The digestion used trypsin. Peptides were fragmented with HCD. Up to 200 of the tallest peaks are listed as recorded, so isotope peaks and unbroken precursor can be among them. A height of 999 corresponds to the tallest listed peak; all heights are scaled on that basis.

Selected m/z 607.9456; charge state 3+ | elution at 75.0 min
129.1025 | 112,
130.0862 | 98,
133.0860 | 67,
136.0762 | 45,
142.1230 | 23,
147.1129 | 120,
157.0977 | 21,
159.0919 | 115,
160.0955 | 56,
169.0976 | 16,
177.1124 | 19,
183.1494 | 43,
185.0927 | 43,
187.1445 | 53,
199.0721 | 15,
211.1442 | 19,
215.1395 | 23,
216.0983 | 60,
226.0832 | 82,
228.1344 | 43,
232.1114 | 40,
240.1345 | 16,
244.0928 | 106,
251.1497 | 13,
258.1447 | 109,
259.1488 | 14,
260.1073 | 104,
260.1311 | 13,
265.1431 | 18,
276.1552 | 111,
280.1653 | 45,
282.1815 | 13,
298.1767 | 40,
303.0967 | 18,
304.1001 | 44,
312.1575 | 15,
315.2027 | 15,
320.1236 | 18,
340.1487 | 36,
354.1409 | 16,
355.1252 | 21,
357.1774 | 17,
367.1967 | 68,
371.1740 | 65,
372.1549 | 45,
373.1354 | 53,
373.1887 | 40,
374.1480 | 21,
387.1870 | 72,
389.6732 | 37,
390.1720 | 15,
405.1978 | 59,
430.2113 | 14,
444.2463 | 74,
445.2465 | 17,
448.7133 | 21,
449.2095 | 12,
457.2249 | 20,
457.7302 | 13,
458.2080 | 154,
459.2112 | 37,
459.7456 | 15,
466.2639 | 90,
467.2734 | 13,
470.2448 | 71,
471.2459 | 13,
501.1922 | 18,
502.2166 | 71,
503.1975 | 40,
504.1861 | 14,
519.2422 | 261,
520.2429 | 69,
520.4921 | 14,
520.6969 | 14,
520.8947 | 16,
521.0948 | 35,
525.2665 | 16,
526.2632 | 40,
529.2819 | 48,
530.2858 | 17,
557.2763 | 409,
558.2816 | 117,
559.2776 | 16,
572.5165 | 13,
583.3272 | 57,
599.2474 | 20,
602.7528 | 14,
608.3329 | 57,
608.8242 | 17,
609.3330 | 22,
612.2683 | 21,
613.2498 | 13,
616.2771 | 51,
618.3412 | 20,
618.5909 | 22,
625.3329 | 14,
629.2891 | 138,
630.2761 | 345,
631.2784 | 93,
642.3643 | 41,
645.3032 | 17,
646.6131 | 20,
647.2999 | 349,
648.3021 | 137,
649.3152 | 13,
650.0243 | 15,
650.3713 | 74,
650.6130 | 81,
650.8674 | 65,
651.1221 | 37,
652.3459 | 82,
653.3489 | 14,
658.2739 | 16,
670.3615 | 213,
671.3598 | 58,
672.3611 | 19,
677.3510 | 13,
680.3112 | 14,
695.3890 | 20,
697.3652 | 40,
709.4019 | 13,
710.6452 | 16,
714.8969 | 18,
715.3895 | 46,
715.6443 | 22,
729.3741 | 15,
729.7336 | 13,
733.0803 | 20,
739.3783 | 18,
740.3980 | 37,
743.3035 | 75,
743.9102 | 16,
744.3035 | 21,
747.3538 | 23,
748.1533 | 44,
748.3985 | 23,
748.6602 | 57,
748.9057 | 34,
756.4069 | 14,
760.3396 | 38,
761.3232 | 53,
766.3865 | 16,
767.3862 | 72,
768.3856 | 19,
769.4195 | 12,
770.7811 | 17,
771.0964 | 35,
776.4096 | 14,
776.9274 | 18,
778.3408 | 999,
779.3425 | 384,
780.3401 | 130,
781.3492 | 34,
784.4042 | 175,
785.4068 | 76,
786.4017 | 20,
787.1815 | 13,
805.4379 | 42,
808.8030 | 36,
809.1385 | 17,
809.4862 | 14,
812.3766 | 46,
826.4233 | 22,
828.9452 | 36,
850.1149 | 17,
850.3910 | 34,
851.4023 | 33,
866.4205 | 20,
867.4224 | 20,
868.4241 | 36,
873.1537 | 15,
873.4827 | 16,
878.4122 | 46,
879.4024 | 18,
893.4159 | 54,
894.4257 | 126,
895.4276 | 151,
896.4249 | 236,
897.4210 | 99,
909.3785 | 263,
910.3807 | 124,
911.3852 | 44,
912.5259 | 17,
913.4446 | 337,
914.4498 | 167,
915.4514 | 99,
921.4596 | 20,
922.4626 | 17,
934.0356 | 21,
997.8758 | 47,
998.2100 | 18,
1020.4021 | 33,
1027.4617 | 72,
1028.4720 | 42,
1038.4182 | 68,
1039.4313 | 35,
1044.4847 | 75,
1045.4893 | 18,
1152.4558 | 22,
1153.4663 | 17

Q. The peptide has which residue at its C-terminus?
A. Lysine (K).

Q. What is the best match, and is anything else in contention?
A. SPIC(+57.02)VLNEMMQNEEK
Chance of being right: 0.95

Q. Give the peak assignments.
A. 147.1129 (y1), 276.1552 (y2), 405.1978 (y3), 519.2422 (y4), 647.2999 (y5), 778.3408 (y6), 389.6732 (y6(2+)), 909.3785 (y7), 1038.4182 (y8), 1152.4558 (y9), 185.0927 (b2), 298.1767 (b3), 458.2080 (b4), 557.2763 (b5), 670.3615 (b6), 784.4042 (b7), 913.4446 (b8), 1044.4847 (b9), 129.1025 (y1-H2O), 130.0862 (y1-NH3), 258.1447 (y2-H2O), 387.1870 (y3-H2O), 502.2166 (y4-NH3), 629.2891 (y5-H2O), 630.2761 (y5-NH3), 280.1653 (b3-H2O), 652.3459 (b6-H2O), 766.3865 (b7-H2O), 895.4276 (b8-H2O), 896.4249 (b8-NH3), 1027.4617 (b9-NH3), 157.0977 (a2), 430.2113 (a4), 529.2819 (a5), 642.3643 (a6), 756.4069 (a7), 183.1494 (internal PI-CO), 211.1442 (internal PI), 216.0983 (internal NE-CO), 226.0832 (internal NE-H2O), 228.1344 (internal LN), 232.1114 (internal C(+57.02)V-CO), 244.0928 (internal NE), 260.1073 (internal C(+57.02)V), 355.1252 (internal NEE-H2O), 357.1774 (internal LNE), 371.1740 (internal PIC(+57.02)), 373.1354 (internal NEE), 373.1887 (internal IC(+57.02)V), 374.1480 (internal MQN), 470.2448 (internal PIC(+57.02)V), 501.1922 (internal QNEE), 583.3272 (internal PIC(+57.02)VL), 259.1488 (y2-H2O 13C), 390.1720 (y6(2+) 13C), 459.2112 (b4 13C), 471.2459 (internal PIC(+57.02)V 13C), 520.2429 (y4 13C), 530.2858 (a5 13C), 558.2816 (b5 13C), 631.2784 (y5-NH3 13C), 648.3021 (y5 13C), 653.3489 (b6-H2O 13C), 671.3598 (b6 13C), 672.3611 (b6 13C2), 779.3425 (y6 13C), 780.3401 (y6 13C2), 781.3492 (y6 13C3), 785.4068 (b7 13C), 897.4210 (b8-NH3 13C), 910.3807 (y7 13C), 911.3852 (y7 13C2), 914.4498 (b8 13C), 915.4514 (b8 13C2), 1028.4720 (b9-NH3 13C), 1045.4893 (b9 13C), 1153.4663 (y9 13C)

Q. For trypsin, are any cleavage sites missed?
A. No, none.